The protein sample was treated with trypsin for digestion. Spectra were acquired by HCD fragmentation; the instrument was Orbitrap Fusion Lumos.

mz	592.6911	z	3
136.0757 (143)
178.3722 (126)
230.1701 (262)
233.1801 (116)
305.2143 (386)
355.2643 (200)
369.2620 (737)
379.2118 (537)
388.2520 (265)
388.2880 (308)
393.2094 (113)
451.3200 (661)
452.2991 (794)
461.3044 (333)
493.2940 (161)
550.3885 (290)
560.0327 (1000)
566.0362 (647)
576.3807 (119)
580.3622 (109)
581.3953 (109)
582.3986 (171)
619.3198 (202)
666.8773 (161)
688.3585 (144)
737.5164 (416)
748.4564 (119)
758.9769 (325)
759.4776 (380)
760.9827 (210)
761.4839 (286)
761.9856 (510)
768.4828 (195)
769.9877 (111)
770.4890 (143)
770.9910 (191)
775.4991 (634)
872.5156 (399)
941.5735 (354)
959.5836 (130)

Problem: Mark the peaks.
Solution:
- 305.2143: tag ion
- 369.2620: b1^2+
- 388.2520: y4^2+
- 451.3200: y1
- 452.2991: b3-H3PO4^2+
- 550.3885: y2
- 560.0327: parent-H3PO4^3+
- 737.5164: b1
- 775.4991: y4
- 941.5735: y6-H3PO4

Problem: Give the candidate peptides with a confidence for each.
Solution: (tmtpro)-K(tmtpro)PS(ph)PQVK(tmtpro)
Estimated confidence: confident

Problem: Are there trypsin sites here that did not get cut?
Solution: No.